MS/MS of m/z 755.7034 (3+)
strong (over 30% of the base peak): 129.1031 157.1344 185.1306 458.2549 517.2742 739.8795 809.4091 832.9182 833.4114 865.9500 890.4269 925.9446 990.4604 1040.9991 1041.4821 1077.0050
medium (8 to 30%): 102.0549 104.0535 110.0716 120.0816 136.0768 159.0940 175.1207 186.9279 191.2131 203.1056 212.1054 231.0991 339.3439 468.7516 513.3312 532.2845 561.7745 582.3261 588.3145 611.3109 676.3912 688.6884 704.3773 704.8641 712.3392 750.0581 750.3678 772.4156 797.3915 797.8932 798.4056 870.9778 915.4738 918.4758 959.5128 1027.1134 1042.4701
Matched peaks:
m/z 102.05: immonium E
m/z 120.08: immonium F
m/z 157.13: a(2)
m/z 159.09: immonium W
m/z 175.12: y(1)
m/z 185.13: b(2)
m/z 203.11: int. TE-CO
m/z 231.10: int. TE
m/z 468.75: y(7) 2+
m/z 611.31: y(10) 2+
m/z 739.88: y(12) 2+
m/z 797.39: y(13) 2+
m/z 797.89: y(13) 2+ isotope
m/z 832.92: y(14) 2+
m/z 890.43: y(15) 2+
m/z 918.48: y(7)-H2O
m/z 925.94: y(16) 2+
m/z 990.46: y(17) 2+
m/z 1041.00: y(18) 2+
Putative peptide: LATEADADAWVADFLERTDR [confident]
Modifications: none
Formula: C98H149N27O35
Error: +7.7 ppm
Explained intensity: 47%
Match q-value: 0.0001
Precursor neutral mass: 2264.088 Da
Stretches of unproven order: L1-A2, A9-W10, V11-D13, F14-D19

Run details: Recorded for this sample: material: cells; genotype: wild type; treatment: electron donor: methanol; dose: 20 mM; medium: sulfate basal medium with cobalt and vitamin B12; time: mid-exponential phase. The enzyme used for digestion was trypsin. The instrument in this experiment was Orbitrap Exploris 480; ions were fragmented by HCD.